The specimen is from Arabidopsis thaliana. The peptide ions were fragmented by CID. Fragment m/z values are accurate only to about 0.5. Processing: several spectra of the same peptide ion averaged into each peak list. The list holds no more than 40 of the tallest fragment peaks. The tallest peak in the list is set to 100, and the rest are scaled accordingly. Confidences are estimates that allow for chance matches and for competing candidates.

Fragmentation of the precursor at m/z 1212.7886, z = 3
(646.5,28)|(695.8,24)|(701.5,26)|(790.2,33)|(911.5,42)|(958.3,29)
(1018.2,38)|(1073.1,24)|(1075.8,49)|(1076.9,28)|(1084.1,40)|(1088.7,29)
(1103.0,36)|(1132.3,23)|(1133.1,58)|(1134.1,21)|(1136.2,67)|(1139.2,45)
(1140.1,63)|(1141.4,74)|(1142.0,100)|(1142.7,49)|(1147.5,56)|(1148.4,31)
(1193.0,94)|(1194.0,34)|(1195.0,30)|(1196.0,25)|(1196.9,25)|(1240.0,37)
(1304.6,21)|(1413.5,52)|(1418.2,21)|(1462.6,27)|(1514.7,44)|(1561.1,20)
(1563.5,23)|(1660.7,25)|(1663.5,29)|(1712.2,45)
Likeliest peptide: [Dimethyl]-DAPAESDAEEEAEDDDNEGDDS[Phospho]DNESK[Dimethyl]SEETK[Dimethyl]
Conf.: very low, 25%
Alternative assignments: [Dimethyl]-DAPAESDAEEEAEDDDNEGDDSDNESK[Dimethyl]S[Phospho]EETK[Dimethyl] (very low, 20%); [Dimethyl]-DAPAESDAEEEAEDDDNEGDDSDNES[Phospho]K[Dimethyl]SEETK[Dimethyl] (very low, 20%); [Dimethyl]-DAPAESDAEEEAEDDDNEGDDSDNESK[Dimethyl]SEET[Phospho]K[Dimethyl] (very low, 15%)
Protein match: Calreticulin-1 (CRT1, O04151)
Position in protein: 376-407
Species: Arabidopsis thaliana
Matched peaks under the best match: y11-H3PO4++ or y17-H3PO4+++ (646.5) | y11++ (695.8) | y16-H3PO4++ (911.5) | y17++ (1018.2) | y18++ (1075.8) | y19-H3PO4++ (1084.1) | y19++ (1133.1) | y27++ (1563.5) | y29++ (1663.5)